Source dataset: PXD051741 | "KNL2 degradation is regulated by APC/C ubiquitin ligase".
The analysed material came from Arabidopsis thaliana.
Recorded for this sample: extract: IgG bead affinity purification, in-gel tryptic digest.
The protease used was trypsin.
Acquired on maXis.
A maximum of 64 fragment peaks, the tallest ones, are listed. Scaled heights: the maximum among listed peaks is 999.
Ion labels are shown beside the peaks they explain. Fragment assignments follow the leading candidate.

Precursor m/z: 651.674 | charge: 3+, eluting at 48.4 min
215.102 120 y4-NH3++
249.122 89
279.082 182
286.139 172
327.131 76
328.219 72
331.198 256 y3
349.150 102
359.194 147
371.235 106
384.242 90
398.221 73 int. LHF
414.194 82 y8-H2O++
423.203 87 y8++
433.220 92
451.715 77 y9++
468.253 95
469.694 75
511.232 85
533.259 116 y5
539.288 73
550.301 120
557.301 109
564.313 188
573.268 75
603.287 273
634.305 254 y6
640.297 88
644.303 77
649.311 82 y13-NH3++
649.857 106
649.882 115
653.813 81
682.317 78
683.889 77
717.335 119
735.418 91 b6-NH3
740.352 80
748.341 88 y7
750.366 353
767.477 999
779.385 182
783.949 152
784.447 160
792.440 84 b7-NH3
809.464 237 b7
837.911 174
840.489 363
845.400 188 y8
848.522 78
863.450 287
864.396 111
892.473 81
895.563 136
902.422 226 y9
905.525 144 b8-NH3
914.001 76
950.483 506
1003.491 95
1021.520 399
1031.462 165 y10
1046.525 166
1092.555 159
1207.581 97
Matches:
1) QILHFLGIEGPNTSDPSK - 0.90
Theoretical neutral mass: 1952.0003 Da | Bonds covered: 8 of 17 | Source protein: Coatomer subunit gamma (At4g34450, Q0WW26) | Species: Arabidopsis thaliana | Precursor neutral mass: 1952.000 Da | Cleavage: one end was not made by the enzyme